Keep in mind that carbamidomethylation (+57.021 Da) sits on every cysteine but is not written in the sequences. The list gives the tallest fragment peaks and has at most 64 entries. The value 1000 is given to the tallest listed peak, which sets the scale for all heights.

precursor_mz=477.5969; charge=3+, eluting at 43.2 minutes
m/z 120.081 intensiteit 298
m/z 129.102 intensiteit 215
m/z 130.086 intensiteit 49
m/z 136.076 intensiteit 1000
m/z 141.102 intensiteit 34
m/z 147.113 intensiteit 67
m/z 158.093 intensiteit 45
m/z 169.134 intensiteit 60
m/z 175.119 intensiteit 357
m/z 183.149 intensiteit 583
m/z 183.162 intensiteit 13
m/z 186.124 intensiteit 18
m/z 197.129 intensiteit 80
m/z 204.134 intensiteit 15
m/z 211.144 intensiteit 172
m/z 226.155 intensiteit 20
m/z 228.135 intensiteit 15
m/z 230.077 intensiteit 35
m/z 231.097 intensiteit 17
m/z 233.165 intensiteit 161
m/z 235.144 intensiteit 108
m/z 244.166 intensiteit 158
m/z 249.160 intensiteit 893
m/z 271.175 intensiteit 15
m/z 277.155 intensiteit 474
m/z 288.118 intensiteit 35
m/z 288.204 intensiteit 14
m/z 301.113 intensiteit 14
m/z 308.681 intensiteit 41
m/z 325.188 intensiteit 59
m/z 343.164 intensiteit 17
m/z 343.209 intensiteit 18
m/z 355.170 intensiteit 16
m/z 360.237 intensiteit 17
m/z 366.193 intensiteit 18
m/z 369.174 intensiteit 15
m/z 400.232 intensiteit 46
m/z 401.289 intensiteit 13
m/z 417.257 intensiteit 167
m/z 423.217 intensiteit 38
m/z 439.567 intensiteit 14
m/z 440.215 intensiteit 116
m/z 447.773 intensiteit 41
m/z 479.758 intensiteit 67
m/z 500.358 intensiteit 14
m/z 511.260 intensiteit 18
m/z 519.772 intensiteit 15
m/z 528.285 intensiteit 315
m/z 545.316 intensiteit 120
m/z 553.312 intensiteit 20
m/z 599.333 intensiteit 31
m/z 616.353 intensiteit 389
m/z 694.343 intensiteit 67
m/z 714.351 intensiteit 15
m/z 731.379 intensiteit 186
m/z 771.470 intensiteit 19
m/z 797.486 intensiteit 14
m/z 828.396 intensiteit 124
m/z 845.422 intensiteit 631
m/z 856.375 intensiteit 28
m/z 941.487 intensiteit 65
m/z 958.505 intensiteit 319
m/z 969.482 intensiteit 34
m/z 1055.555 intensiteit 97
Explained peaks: {"175.119": "y1 +R", "360.237": "y3 +GK", "417.257": "y4 +G", "545.316": "y5 +Q", "616.353": "y6 +A", "308.681": "y6++", "731.379": "y7 +D", "366.193": "y7++", "845.422": "y8 +N", "423.217": "y8++", "958.505": "y9 +L", "479.758": "y9++", "1055.555": "y10 +P", "528.285": "y10++", "277.155": "b2 +IY", "158.093": "y1-NH3", "343.209": "y3-NH3", "400.232": "y4-NH3", "599.333": "y6-NH3", "714.351": "y7-NH3", "828.396": "y8-NH3", "941.487": "y9-NH3", "519.772": "y10-NH3++", "249.160": "a2", "169.134": "internal VP-CO", "183.149": "internal PL-CO", "186.124": "internal GK", "197.129": "internal VP", "211.144": "internal PL", "228.135": "internal LN", "230.077": "internal ND", "301.113": "internal NDA", "325.188": "internal PLN", "343.164": "internal LND", "440.215": "internal PLND", "136.076": "imm. Y"}
Assignment: IYVPLNDAQGGKR
Match probability: 0.99
Not ruled out: none
Modified residues: none
Chemical formula: C63H103N19O19
Calculated monoisotopic mass: 1429.7678 Da
Error: +0.8 ppm
Backbone bonds with an ion: 10 of 12
From protein: Lipoprotein, putative (TDE_2540, Q73JX3)
Species: Treponema denticola
Order not fixed by the main ion series: I1-Y2, G11-K12

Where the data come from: organism=Treponema denticola ATCC 35405. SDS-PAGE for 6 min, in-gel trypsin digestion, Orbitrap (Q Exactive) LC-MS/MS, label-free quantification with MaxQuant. Experimental condition: strain: ATCC 35405. Digestion of the proteins employed trypsin. Setup: Q Exactive, HCD.